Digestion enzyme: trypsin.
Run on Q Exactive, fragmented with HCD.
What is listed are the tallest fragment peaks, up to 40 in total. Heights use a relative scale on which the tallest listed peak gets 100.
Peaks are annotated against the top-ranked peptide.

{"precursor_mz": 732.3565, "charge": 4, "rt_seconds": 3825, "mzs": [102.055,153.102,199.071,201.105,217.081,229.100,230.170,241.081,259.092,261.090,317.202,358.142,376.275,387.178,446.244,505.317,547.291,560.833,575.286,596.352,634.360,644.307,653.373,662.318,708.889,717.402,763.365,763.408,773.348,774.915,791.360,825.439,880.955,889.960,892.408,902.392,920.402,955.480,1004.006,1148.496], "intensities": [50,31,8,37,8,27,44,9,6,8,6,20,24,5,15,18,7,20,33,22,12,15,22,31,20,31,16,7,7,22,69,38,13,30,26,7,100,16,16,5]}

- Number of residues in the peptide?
  Length: 19 residues.

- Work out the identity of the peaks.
  102.055: E immonium, 199.071: ES-H2O internal, 201.105: PM-CO internal, 217.081: ES internal, 229.100: PM internal, 230.170: cleaved tag, 241.081: EE-H2O internal, 259.092: EE internal, 261.090: ME internal, 317.202: b1, 358.142: EPM internal, 376.275: y1, 446.244: b2, 505.317: y2, 547.291: a3, 560.833: y5(2+), 575.286: b3, 596.352: y6(2+), 634.360: y3, 644.307: b4-H2O, 653.373: y7(2+), 662.318: b4, 708.889: y8-NH3(2+), 717.402: y8(2+), 763.365: a5, 763.408: y4, 773.348: b5-H2O, 774.915: y9(2+), 791.360: b5, 825.439: y10(2+), 880.955: y11-H2O(2+), 889.960: y11(2+), 892.408: a6, 902.392: b6-H2O, 920.402: b6, 955.480: y12(2+), 1004.006: y13(2+), 1148.496: b8

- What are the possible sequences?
  (tmt)-SEESEEPMETDQNAK(tmt)EEEK(tmt), firm, 99%